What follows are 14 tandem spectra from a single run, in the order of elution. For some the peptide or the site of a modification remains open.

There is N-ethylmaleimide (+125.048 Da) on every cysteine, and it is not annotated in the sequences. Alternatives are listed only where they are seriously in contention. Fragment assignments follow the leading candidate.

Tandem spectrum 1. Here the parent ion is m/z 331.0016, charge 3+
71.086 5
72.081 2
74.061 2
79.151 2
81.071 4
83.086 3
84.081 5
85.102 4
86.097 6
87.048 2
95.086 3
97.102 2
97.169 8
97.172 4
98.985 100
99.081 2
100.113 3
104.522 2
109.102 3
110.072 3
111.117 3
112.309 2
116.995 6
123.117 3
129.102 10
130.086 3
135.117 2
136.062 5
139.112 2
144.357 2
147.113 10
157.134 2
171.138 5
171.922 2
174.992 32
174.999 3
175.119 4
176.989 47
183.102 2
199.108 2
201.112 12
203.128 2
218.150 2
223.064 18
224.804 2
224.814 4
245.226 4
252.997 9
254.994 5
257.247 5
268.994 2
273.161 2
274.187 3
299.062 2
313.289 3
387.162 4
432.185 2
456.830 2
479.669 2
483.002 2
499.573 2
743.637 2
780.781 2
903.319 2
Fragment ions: none
Peptide: unidentified

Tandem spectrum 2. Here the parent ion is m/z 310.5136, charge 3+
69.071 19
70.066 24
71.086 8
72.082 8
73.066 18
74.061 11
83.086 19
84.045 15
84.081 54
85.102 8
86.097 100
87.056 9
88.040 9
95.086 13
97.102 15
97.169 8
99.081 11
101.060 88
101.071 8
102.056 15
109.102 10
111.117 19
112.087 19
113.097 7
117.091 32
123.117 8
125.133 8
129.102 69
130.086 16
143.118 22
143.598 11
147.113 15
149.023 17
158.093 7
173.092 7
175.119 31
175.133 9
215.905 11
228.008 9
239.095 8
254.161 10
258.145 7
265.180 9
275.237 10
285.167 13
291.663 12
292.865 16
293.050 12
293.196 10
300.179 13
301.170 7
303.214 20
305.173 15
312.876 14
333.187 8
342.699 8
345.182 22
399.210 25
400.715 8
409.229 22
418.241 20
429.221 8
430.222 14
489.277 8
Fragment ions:
84.045	immonium Q-NH3
84.081	immonium K-NH3
86.097	immonium L/I
87.056	immonium N
88.040	immonium D
101.071	immonium Q
112.087	immonium R-NH3
143.598	y2-NH3++
158.093	y1-NH3
175.119	y1
285.167	b2
303.214	y2
399.210	b3
418.241	y3
Peptide: RQNLDKR
Match confidence: 65%

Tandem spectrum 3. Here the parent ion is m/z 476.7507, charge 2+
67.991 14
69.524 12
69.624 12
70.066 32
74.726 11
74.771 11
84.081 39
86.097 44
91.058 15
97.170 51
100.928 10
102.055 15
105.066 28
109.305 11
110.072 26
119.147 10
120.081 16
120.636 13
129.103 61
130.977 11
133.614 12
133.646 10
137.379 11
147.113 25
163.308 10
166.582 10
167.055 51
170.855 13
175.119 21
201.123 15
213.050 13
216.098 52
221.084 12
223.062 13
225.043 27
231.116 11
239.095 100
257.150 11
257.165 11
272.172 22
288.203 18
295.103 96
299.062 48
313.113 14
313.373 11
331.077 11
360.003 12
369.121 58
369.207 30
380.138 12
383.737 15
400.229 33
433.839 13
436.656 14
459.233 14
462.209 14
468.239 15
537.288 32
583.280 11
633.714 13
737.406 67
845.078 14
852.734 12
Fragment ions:
70.066	immonium P
86.097	immonium L/I
110.072	immonium H
175.119	y1
216.098	b2
272.172	y2
369.207	y6++
400.229	y3
468.239	p-NH3++
537.288	y4
737.406	y6
Peptide: SQSLHQPR
Match confidence: 75%

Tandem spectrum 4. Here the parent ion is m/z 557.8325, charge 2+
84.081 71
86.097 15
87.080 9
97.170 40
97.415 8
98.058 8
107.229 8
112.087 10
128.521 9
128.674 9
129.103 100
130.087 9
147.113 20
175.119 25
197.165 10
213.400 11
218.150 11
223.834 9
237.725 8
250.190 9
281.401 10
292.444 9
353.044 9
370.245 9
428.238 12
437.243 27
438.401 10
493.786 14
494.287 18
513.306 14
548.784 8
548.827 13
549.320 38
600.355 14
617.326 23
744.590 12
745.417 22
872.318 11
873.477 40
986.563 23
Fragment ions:
84.081	immonium K-NH3
86.097	immonium L/I
112.087	immonium R-NH3
175.119	y1
370.245	b3
428.238	y7-H2O++
437.243	y7++
493.786	y8++
494.287	y8++ iso1
548.827	p-H2O++
549.320	p-NH3++
617.326	y5
745.417	y6
873.477	y7
986.563	y8
Peptide: KLQKEELAR
Match confidence: 90%
Precursor error: -0.1 ppm

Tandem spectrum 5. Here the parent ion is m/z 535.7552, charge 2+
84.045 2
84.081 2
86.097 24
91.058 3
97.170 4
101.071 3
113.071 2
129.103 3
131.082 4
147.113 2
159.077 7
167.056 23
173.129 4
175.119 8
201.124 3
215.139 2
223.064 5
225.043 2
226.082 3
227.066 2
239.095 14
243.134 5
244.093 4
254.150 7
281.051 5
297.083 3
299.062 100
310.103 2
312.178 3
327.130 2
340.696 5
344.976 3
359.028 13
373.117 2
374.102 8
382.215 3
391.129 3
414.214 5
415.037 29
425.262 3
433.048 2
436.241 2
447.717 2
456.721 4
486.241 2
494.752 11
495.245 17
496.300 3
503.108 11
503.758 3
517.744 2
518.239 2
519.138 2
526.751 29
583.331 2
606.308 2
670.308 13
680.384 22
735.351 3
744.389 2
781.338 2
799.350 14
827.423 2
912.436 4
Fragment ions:
84.045	immonium Q-NH3
86.097	immonium L/I
101.071	a1
175.119	y1
226.082	b2-H2O
227.066	b2-NH3
244.093	b2
312.178	y2
327.130	b3-CH4SO
340.696	y6++
373.117	b3-H2O
374.102	b3-NH3
382.215	y7-CH4SO++
391.129	b3
414.214	y7++
425.262	y3
496.300	y4
503.758	p-CH4SO++
526.751	p-H2O++
583.331	y5
680.384	y6
827.423	y7
Peptide: QDM[Oxidation]PSALHR
Match confidence: 90%
Precursor error: -1.5 ppm

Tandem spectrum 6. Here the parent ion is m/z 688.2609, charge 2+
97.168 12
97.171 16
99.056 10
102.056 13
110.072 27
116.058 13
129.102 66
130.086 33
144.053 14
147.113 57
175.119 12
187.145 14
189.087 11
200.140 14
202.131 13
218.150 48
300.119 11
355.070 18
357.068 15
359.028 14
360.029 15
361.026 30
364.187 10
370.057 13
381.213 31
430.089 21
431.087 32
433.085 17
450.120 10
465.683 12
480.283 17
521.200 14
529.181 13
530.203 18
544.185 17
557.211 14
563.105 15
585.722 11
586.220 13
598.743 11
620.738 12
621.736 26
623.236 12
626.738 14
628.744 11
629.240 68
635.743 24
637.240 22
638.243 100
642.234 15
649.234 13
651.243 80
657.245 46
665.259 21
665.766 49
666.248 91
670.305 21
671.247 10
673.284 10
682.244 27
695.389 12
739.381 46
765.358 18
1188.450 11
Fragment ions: none
Peptide: unassigned

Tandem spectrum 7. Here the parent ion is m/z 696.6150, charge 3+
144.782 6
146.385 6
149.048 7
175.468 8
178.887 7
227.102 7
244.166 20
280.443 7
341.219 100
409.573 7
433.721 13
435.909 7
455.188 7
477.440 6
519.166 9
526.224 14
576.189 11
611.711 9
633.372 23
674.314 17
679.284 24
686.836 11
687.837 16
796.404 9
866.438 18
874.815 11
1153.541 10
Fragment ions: none
Peptide: unidentified

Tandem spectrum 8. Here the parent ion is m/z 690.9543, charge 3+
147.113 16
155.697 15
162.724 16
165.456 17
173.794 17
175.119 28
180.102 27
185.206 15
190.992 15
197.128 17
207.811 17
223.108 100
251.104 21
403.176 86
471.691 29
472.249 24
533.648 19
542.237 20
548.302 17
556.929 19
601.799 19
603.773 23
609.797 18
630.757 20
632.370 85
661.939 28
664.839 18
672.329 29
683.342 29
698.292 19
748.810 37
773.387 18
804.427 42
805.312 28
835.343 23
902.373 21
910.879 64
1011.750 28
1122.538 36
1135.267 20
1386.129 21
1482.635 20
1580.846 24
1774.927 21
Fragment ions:
175.119	y1
223.108	a2
251.104	b2
403.176	y2
471.691	y7++
472.249	NQTK internal
661.939	y15+++
698.292	b11++
805.312	y6
902.373	y14-NH3++
910.879	y14++
Peptide: SYDNQTKYEHEASDCR
Match confidence: 90%
Precursor error: +1.2 ppm

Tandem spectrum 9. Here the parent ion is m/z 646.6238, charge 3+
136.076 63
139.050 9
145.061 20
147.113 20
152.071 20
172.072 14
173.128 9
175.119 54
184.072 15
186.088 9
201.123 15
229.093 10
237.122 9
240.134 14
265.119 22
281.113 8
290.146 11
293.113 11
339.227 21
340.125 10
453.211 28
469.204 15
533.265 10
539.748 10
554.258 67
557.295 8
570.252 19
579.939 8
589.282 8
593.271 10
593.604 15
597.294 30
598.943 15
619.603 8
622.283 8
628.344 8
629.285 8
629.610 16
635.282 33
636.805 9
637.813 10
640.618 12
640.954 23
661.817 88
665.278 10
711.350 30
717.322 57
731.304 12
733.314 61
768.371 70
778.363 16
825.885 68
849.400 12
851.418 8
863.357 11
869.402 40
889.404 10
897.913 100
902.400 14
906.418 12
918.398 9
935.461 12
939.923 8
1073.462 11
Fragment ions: none
Peptide: unassigned

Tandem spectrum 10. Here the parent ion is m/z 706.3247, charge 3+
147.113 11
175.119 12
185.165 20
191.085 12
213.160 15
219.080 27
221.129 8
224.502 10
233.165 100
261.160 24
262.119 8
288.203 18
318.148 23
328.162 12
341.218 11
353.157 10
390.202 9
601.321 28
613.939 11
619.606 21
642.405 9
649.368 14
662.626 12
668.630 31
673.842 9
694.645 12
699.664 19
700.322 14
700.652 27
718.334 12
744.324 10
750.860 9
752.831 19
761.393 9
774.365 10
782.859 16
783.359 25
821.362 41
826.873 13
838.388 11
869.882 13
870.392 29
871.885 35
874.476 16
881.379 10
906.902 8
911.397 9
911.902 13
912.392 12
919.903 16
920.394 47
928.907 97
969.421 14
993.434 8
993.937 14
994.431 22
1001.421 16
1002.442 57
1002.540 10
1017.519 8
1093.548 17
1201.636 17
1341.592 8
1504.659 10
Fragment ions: none
Peptide: unassigned

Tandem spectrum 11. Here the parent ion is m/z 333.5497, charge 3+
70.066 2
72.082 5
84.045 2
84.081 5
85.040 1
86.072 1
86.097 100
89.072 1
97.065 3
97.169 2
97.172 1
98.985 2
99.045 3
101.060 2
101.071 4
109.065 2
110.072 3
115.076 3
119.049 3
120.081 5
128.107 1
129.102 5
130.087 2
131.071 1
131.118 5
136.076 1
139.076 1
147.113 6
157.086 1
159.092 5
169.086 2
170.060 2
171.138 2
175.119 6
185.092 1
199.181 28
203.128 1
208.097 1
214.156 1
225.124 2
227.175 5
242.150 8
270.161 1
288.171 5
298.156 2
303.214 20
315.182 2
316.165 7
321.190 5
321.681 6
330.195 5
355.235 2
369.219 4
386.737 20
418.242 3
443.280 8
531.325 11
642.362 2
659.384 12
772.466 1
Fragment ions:
84.045	immonium Q-NH3
84.081	immonium K-NH3
86.097	immonium L/I
101.071	immonium Q
175.119	y1
199.181	a2
214.156	LQ-CO internal
227.175	b2
242.150	LQ internal
303.214	y2
321.190	y5-H2O++
321.681	y5-NH3++
330.195	y5++
355.235	LLQ internal
386.737	y6++
418.242	y3
443.280	y7++
531.325	y4
642.362	y5-NH3
659.384	y5
772.466	y6
Peptide: LLLQLDKR
Match confidence: 99%
Precursor error: -1.1 ppm

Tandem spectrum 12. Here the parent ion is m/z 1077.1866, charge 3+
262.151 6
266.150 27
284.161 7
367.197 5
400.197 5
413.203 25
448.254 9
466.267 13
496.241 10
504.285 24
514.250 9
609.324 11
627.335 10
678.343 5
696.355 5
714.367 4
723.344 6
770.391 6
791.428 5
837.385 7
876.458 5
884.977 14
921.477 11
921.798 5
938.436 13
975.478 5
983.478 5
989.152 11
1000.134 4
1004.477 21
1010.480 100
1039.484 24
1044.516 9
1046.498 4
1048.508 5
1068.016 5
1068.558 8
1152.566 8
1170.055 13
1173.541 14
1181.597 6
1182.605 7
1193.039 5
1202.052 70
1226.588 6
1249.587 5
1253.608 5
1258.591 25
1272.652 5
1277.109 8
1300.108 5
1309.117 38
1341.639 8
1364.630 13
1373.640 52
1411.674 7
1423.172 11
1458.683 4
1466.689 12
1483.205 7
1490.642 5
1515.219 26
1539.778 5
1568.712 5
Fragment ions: none
Peptide: no confident match

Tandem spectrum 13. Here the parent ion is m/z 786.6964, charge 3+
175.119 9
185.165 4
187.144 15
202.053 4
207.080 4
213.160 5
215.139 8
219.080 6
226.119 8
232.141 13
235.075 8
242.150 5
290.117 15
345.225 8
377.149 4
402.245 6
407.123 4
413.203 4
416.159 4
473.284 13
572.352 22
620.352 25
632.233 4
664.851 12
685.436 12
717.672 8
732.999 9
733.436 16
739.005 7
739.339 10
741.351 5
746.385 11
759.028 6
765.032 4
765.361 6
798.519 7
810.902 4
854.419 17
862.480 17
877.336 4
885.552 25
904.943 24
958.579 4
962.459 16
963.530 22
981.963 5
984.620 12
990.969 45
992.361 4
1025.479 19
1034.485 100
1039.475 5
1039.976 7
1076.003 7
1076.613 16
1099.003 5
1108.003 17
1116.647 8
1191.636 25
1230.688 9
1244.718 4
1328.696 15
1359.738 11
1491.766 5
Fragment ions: none
Peptide: none found
Part of the spectrum fits: AAM[Oxidation]SGDTSEYHDLTELFQLGR, charge 3, m/z 786.36; its peaks: y1 175.119, y2 232.141, b3 290.117, y3 345.225, b4 377.149, y4 473.284, y5 620.352, y6 733.436, y7 862.480, y8 963.530, y9 1076.613, y10 1191.636, y11 1328.696, y12 1491.766

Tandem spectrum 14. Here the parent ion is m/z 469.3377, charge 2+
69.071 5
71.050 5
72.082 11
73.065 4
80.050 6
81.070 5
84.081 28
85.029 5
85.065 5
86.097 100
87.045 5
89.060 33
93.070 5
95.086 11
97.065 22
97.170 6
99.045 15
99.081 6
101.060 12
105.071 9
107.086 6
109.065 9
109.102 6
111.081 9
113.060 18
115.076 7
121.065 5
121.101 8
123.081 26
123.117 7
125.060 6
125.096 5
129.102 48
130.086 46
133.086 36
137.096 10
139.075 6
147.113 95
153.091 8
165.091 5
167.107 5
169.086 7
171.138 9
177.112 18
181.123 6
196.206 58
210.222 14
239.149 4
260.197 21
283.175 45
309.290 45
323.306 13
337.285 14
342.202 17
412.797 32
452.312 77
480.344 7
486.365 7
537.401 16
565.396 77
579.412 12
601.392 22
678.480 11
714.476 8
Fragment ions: none
Peptide: no peptide assigned

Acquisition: Taxonomy: Drosophila melanogaster. The sample: strain: S2R+; material: cells; genotype: control knockdown (lacZ dsRNA). Digest: trypsin. The mass spectrometer used was Q Exactive Plus, with HCD as the fragmentation method.